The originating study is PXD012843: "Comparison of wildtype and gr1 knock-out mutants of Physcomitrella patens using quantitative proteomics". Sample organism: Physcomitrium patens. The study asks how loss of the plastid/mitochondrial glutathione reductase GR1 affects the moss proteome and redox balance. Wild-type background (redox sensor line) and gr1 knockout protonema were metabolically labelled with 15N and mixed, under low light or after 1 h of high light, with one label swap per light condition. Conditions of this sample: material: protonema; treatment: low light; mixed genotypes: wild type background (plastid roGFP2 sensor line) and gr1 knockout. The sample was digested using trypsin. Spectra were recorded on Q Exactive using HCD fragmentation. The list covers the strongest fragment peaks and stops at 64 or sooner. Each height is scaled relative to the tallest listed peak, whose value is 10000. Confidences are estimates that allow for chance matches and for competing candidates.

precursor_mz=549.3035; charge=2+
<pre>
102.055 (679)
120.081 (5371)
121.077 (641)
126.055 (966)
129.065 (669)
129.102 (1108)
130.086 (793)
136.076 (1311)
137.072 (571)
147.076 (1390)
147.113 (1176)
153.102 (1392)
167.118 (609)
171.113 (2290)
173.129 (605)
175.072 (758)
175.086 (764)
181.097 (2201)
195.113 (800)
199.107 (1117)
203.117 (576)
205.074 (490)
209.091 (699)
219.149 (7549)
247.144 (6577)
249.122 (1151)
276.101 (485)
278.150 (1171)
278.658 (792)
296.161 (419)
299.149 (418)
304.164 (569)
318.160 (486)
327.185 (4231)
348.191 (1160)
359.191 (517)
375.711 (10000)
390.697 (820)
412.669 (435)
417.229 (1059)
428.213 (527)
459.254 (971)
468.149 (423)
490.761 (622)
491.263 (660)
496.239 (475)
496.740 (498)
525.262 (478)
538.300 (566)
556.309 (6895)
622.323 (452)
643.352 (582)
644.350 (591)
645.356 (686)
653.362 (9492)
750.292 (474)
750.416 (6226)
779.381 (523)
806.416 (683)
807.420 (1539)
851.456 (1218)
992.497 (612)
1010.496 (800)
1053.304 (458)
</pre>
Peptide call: VFTPPPPGSAK, confident, 99%
PTMs: none; Chemical formula: C52H80N12O14; Calculated mass: 1096.5917 Da; Backbone bonds with an ion: 6 of 10; Precursor neutral mass: 1096.592 Da; Residues the ladder does not order: V1-F2, P7-A10
Peak labels:
147.113 → y1
459.254 → y5
556.309 → y6
278.658 → y6^2+
653.362 → y7
327.185 → y7^2+
750.416 → y8
375.711 → y8^2+
851.456 → y9
247.144 → b2
348.191 → b3
129.102 → y1-H2O
130.086 → y1-NH3
538.300 → y6-H2O
417.229 → y9-H2O^2+
490.761 → y10-H2O^2+
219.149 → a2
167.118 → PP-CO internal
171.113 → TP-CO internal
181.097 → TP-H2O internal
195.113 → PP internal
199.107 → TP internal
249.122 → FT internal
278.150 → TPP-H2O internal
296.161 → TPP internal
120.081 → immonium F
491.263 → y10-H2O^2+ M+1